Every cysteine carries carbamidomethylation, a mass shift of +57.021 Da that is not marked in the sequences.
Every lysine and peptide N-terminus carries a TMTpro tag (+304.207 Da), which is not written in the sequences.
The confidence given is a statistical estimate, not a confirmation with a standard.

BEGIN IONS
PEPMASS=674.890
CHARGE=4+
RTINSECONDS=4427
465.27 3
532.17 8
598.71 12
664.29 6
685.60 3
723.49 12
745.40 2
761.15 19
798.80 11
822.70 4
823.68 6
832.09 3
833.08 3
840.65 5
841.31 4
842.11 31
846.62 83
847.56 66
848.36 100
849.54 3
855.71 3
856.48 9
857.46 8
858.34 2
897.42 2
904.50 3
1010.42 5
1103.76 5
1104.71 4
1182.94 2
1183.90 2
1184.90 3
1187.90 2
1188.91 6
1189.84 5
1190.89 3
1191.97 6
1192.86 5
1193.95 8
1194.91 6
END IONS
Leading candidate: CVNPETKRPYTVILIER
Est. probability: 65%
Peak identities: y9 1103.76, y11^2 +KR 846.62, y12^3 +T 598.71, b1 +C 465.27, b5 904.50, b13^3 723.49, b14^3 +L 761.15, b15^3 +I 798.80

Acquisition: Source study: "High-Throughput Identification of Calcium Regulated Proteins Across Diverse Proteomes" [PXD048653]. The sample was taken from Homo sapiens. HEK293T lysate mixed with EGTA, CaCl2, MgCl2 or both, heated 42-62 °C, soluble fraction collected; reduced, alkylated, SP3 cleanup, LysC/trypsin digestion, TMTpro labelling, fractionation; Orbitrap Eclipse LC-MS/MS. Experimental condition: strain: HEK293T; material: cell lysate, soluble fraction after heating; treatment: thermal gradient 42-62 °C (PISA); fraction: 2. Proteolytic enzyme: trypsin. Note that the data were acquired on Orbitrap Eclipse with CID fragmentation. Low-resolution MS/MS; allow 0.5 m/z on fragment masses.